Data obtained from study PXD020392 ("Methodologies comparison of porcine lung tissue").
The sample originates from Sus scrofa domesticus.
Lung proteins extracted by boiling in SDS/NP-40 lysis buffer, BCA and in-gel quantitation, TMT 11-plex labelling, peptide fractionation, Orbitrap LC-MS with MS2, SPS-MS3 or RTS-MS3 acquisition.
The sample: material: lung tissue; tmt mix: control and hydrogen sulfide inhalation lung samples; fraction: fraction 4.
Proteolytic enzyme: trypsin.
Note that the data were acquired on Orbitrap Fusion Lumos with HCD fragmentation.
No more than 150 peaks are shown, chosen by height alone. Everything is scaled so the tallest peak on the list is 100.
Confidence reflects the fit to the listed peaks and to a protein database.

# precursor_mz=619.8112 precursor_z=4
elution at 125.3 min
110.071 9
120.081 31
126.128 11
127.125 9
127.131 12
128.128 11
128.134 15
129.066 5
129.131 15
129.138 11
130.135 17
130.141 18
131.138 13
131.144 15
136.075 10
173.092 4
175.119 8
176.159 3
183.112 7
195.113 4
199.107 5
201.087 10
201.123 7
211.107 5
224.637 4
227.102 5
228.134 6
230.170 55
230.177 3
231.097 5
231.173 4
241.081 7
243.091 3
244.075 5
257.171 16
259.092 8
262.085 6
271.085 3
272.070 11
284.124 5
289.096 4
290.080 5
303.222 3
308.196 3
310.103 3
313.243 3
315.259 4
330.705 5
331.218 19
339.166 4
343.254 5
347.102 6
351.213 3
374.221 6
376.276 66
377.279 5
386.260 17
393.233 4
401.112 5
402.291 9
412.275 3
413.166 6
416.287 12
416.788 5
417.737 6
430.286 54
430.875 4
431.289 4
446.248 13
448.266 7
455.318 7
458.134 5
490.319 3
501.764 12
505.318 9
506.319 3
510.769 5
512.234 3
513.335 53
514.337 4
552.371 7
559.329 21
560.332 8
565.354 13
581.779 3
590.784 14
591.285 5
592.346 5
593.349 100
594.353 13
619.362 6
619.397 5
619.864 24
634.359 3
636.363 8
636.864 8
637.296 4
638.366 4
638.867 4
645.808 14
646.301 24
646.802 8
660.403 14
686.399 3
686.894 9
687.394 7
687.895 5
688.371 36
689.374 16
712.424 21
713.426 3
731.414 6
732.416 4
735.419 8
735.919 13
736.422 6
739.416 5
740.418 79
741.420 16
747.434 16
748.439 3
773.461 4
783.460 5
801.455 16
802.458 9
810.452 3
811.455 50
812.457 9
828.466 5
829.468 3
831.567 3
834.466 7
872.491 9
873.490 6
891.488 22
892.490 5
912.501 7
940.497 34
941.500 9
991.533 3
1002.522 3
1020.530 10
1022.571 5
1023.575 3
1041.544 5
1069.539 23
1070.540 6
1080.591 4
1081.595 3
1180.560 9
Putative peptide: (tmt)-TVYFAEEVQC(cam)EGSSFHK(tmt)
Estimated confidence: secure
Competing matches: none
Monoisotopic mass: 2475.2146 Da
Error: +0.4 ppm
Matched intensity: 70%
Bond coverage: 15 of 16
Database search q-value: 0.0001
Neutral mass: 2475.216 Da
Peak annotations: H immonium at 110.071, F immonium at 120.081, tag reporter at 126.128, tag reporter at 127.125, tag reporter at 127.131, tag reporter at 128.128, tag reporter at 128.134, tag reporter at 129.131, tag reporter at 129.138, tag reporter at 130.135, tag reporter at 130.141, tag reporter at 131.138, tag reporter at 131.144, Y immonium at 136.075, int. AE-CO at 173.092, int. AE at 201.087, int. VQ at 228.134, cleaved tag at 230.170, int. EE-CO at 231.097, cleaved tag iso1 at 231.173, int. EE-H2O at 241.081, y2(2+) at 257.171, int. EE at 259.092, int. C(cam)E-CO at 262.085, int. C(cam)E-H2O at 272.070, int. QC(cam) at 289.096, int. C(cam)E at 290.080, a1 at 303.222, y3(2+) at 330.705, b1 at 331.218, int. C(cam)EG at 347.102, y4(2+) at 374.221, y1 at 376.276, y1 iso1 at 377.279, a2 at 402.291, b2-H2O at 412.275, y5(2+) at 417.737, b2 at 430.286, b2 iso1 at 431.289, y6(2+) at 446.248, y7-H2O(2+) at 501.764, y7(2+) at 510.769, y2 at 513.335, y2 iso1 at 514.337, a3 at 565.354, y8-H2O(2+) at 581.779, y8(2+) at 590.784, y8(2+) iso1 at 591.285, b3 at 593.349, b3 iso1 at 594.353, y9-H2O(2+) at 645.808, y9-NH3(2+) at 646.301, y9-NH3(2+) iso1 at 646.802, y3 at 660.403, a4 at 712.424, a4 iso1 at 713.426, b4 at 740.418, b4 iso1 at 741.420, y4 at 747.434, y4 iso1 at 748.439, a5 at 783.460, b5 at 811.455, b5 iso1 at 812.457, y5 at 834.466, y6 at 891.488, y6 iso1 at 892.490, a6 at 912.501, b6 at 940.497, b6 iso1 at 941.500, y7-H2O at 1002.522, y7 at 1020.530, a7 at 1041.544, b7 at 1069.539, b7 iso1 at 1070.540, y8 at 1180.560
Looks chimeric with: (tmt)-LTDELAPPK(tmt)PPLPEGEVPPPRPPPPEEK(tmt) [z=6] - y2 at 505.318, b3 at 559.329, y3 at 634.359, b4 at 688.371, y4 at 731.414, b5 at 801.455, y5 at 828.466, b6 at 872.491, y7 at 1022.571